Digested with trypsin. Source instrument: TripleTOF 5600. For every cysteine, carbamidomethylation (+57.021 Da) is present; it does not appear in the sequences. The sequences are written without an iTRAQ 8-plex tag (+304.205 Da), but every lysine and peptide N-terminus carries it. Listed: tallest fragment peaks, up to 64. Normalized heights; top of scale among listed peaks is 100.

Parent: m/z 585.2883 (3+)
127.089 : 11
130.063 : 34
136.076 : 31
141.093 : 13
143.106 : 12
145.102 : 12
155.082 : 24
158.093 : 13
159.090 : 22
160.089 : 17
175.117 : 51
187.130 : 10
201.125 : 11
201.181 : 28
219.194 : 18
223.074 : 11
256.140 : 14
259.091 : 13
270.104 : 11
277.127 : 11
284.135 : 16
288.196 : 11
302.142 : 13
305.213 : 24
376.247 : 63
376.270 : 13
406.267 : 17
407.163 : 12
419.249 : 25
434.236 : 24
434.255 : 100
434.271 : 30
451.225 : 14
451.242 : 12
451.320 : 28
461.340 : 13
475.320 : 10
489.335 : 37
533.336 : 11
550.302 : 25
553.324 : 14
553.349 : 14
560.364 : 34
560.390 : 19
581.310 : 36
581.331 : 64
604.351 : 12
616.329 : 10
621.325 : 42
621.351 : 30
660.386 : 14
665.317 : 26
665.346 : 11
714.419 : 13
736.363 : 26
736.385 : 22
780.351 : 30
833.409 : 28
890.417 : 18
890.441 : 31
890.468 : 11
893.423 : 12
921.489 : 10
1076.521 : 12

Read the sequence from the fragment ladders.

The precursor ion (m/z 585.2883, charge 3+) has a neutral mass of 1752.843 Da.

Series: y; read from: C-terminus; start: water plus a proton (19.018):
y1 175.117: +156.099 = R
y3 451.225: +276.108 = a gap (could be E + F, in either order)
y5 621.325: +170.100 = a gap (could be A + V, or G + L/I, in either order)
y6 736.363: +115.038 = D
y7 833.409: +97.046 = P
y8 890.441: +57.032 = G
y9 1076.521: +186.080 = W
From: last y ion; to: whole peptide (MH+); difference: 677.33 = a gap, left open

Reading the b ions from the N-terminus, with a proton (1.007) as the start:
b1 434.255: +433.248 = E with the terminal +304.21
b2 581.331: +147.076 = F
b(n) 921.489: +340.158 = a gap, left open

The complement of y 1076.521 lies 97.01 from b 581.331: P

The steps fix EFPWGPD<gap 170.100><gap 276.108>R, where a mass stands for residues that they leave open.

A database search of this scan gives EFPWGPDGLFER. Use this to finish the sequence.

Gap 170.100 -> GL (170.106)
Gap 276.108 -> FE (276.111)
The peptide's calculated mass is 1752.878 Da.

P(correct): 0.99
Annotation:
175.117  y1 +R
451.225  y3 +FE
621.325  y5 +GL
736.363  y6 +D
833.409  y7 +P
890.441  y8 +G
1076.521  y9 +W
434.255  b1 +E
581.331  b2 +F
921.489  b5 +PWG
158.093  y1-NH3
406.267  a1
553.324  a2
159.090  imm. W
305.213  intact tag